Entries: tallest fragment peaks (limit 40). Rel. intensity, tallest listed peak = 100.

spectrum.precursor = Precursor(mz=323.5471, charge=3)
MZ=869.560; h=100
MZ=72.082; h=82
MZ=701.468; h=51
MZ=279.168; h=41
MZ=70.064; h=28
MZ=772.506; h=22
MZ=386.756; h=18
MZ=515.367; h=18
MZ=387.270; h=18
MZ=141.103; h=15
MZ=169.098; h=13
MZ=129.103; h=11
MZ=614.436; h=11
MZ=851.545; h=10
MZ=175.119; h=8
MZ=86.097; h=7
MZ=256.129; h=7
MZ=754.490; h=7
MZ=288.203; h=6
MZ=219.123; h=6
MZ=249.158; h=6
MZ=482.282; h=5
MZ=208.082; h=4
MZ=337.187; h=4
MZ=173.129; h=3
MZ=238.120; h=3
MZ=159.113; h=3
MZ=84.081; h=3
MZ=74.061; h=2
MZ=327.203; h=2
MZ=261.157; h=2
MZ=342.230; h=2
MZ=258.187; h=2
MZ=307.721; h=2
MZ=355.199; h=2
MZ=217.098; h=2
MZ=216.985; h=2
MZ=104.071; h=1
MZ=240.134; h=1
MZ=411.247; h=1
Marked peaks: [(175.12, "y1+ +R"), (288.20, "y2+ +L"), (387.27, "y3+ +V"), (515.37, "y4+ +K"), (258.19, "y4++"), (614.44, "y5+ +V"), (307.72, "y5++"), (701.47, "y6+ +S"), (772.51, "y7+ +A"), (386.76, "y7++"), (869.56, "y8+ +P"), (355.20, "b4+"), (342.23, "y6-H2O++"), (754.49, "y7-H2O+"), (851.55, "y8-H2O+"), (337.19, "b4-H2O+"), (327.20, "a4+"), (141.10, "int. PA-CO"), (169.10, "int. PA"), (238.12, "int. PAS-H2O"), (256.13, "int. PAS"), (70.06, "imm P"), (72.08, "imm V"), (84.08, "imm K-NH3"), (86.10, "imm L/I")]
Putative IDs:
1) VPASVKVLR 0.99
Modifications: none
Formula: C44H81N13O11
Monoisotopic mass: 967.6179 Da
Bond coverage: 8 of 8
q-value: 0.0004
From protein: PH-interacting protein (PHIP, Q8WWQ0)
Species: Homo sapiens
Measured neutral mass: 967.619 Da

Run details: Sample from Homo sapiens. The sample: extract: MHC class I immunoprecipitated peptides. No protease step here; the peptides were measured undigested. Spectrometer: orbitrap.